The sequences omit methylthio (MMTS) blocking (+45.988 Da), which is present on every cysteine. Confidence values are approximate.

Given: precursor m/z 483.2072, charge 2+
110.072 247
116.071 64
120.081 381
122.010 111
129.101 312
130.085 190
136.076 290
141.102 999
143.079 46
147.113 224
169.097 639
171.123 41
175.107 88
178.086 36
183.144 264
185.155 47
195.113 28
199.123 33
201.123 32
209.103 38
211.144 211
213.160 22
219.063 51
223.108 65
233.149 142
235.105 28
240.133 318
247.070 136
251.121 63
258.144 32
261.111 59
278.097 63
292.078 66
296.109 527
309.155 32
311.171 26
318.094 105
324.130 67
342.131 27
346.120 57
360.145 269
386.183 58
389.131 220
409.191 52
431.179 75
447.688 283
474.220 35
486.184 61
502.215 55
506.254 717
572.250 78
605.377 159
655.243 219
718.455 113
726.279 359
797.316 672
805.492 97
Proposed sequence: APAACPLCK [99%]
Modifications: only the fixed ones
Molecular formula: C39H68N10O10S4
Monoisotopic mass: 964.4003 Da
Error: -0.4 ppm
Matched intensity: 58%
Backbone bonds with an ion: 7 of 8
Order not shown by the fragments: C5-P6
Peak identities:
y1-H2O	129.10
y1-NH3	130.09
a2	141.10
y1	147.11
b2	169.10
PL internal	211.14
b3	240.13
y2-H2O	278.10
AAC internal	292.08
y2	296.11
b4	311.17
ACP internal	318.09
PAAC internal	389.13
y3	409.19
ACPL internal	431.18
y8++	447.69
PAACP internal	486.18
y5	655.24
y6	726.28
y7	797.32

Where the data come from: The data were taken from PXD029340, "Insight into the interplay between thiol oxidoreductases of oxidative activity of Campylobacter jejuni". Source organism: Campylobacter jejuni subsp. jejuni 81116. Experimental condition: strain: 81116; genome: CP000814; material: cells; extract: periplasmic proteins (osmotic shock, TCA precipitation); medium: BHI with 5% fetal bovine serum; time: 16-18 h; setting: microaerobic, 37 °C. The enzyme used for digestion was trypsin. Instrument = Q Exactive.